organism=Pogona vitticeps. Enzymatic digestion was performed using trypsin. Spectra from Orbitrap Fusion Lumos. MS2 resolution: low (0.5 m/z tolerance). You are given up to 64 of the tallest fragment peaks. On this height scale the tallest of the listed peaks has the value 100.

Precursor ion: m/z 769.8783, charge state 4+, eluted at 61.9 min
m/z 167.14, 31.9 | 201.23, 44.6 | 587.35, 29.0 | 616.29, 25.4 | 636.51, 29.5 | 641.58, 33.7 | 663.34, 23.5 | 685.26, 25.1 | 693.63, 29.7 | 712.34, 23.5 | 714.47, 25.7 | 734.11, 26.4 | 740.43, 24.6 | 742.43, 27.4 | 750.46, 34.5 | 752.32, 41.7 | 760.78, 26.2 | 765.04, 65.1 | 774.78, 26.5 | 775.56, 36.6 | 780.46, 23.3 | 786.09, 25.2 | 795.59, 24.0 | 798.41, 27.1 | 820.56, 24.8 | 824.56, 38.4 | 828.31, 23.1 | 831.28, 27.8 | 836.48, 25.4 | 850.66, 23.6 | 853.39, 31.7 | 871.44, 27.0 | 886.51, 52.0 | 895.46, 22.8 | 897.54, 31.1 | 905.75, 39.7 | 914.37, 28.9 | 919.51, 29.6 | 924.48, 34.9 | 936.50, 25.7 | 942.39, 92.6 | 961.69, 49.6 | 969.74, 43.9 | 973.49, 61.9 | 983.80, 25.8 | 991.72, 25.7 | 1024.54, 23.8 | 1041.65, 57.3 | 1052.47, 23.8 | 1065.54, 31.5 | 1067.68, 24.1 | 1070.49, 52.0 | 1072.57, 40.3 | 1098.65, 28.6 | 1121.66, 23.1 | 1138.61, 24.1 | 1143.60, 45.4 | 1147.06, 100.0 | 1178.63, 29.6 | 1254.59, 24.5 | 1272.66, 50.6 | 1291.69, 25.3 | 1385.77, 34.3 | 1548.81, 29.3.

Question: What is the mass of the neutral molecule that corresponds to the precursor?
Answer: The expression (m/z − 1.00728) × 4 evaluates to 3075.484 Da.

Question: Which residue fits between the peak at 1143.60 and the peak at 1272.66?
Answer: The interval measures 129.06 and matches glutamate (E), residue mass 129.04.

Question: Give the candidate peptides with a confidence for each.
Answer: DLSGQDPDNPVQYVYLEAVSPHFTKEK
Estimated confidence: very high
Also possible: none found

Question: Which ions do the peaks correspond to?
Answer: a_2 at 201.23, b_6 at 616.29, y_12 2+ at 693.63, y_18 3+ at 712.34, y_19 3+ at 750.46, b_14 2+ at 765.04, y_13 2+ at 774.78, y_14 2+ at 824.56, b_8 at 828.31, y_7 at 886.51, y_15 2+ at 905.75, a_9 at 914.37, b_9 at 942.39, y_16 2+ at 969.74, y_8 at 973.49, b_19 2+ at 1052.47, y_9 at 1072.57, b_11 at 1138.61, y_10 at 1143.60, y_11-H2O at 1254.59, y_11 at 1272.66, y_12 at 1385.77, y_13 at 1548.81

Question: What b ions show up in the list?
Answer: b6, b8, b9, b11, b14 and b19.